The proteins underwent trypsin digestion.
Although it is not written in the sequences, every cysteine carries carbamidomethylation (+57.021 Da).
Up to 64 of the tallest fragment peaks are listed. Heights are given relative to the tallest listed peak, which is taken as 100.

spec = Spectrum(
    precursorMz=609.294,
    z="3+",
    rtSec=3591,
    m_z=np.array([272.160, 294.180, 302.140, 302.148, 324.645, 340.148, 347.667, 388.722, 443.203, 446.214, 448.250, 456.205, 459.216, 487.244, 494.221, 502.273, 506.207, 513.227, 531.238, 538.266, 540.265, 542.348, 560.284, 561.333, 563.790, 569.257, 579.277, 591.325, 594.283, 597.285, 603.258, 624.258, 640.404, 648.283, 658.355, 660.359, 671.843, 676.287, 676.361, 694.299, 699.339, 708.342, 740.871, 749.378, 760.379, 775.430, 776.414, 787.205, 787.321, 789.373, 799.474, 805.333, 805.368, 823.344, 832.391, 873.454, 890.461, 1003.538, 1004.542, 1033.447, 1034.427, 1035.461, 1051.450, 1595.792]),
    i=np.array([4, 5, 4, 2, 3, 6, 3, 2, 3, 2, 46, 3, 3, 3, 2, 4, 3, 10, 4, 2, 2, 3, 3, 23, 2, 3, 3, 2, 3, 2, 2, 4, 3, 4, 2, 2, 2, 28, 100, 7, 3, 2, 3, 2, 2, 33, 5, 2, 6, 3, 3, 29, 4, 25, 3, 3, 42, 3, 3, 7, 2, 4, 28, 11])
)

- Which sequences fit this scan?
  ETDKGYELDVDLPGFK
Reliability: 99%
Other possibilities: none close

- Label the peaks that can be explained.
  y6+ = 676.361, y4+ = 448.250, y8+ = 890.461, y7+ = 775.430, b7-H2O+ = 805.333, b6-H2O+ = 676.287, b9+ = 1051.450, b7+ = 823.344, y5+ = 561.333, y14+ = 1595.792, b5-H2O+ = 513.227, b6+ = 694.299, b9-H2O+ = 1033.447, y2+ = 294.180, b5+ = 531.238, y9++ = 502.273, y9+ M+1 = 1004.542, y9+ = 1003.538, b4-H2O+ = 456.205, y13++ = 740.871, int. PGF = 302.148, y6-H2O+ = 658.355, b9-NH3+ = 1034.427

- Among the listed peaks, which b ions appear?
  b5, b6, b7 and b9.

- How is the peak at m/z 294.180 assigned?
  Identity of m/z 294.180: y2+ - the last 2 residues (FK), charge 1+.

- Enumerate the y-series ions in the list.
  y2, y4, y5, y6, y7, y8, y9, y13 and y14.